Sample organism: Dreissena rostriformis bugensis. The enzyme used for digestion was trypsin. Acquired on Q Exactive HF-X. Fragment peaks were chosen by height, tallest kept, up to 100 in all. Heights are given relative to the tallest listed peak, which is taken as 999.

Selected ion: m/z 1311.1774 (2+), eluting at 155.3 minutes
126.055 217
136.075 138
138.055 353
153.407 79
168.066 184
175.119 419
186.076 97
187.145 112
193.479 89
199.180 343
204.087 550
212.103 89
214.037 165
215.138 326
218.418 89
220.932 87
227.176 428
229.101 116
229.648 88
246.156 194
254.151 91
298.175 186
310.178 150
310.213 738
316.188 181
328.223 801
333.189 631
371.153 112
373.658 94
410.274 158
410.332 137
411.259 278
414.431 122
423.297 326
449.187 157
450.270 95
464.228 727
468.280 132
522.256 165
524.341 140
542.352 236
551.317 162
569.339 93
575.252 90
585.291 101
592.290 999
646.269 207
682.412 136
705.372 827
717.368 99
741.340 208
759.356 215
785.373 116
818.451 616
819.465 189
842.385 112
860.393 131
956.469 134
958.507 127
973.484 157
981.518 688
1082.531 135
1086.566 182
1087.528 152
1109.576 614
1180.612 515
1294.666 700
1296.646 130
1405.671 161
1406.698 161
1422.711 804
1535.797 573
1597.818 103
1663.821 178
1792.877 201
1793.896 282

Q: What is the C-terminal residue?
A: R (arginine).

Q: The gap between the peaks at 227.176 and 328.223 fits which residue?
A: Measured gap 101.047 versus residue mass 101.048: a match to threonine (T).

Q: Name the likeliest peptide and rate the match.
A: IITITGTEEQIQNAQYLLQMSAR [confident, 99%]

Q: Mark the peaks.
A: 136.075 Imm-Y, 175.119 y1, 187.145 internal IT-CO, 199.180 a2, 215.138 internal IT, 227.176 b2, 246.156 y2, 298.175 internal TIT-H2O, 310.213 b3-H2O, 316.188 internal TIT, 328.223 b3, 333.189 y3, 423.297 b4-H2O, 464.228 y4, 524.341 b5-H2O, 542.352 b5, 592.290 y5, 682.412 b7-H2O, 705.372 y6, 818.451 y7, 958.507 b9, 981.518 y8, 1082.531 y19-NH3²⁺, 1086.566 b10, 1109.576 y9, 1180.612 y10, 1294.666 y11, 1422.711 y12, 1535.797 y13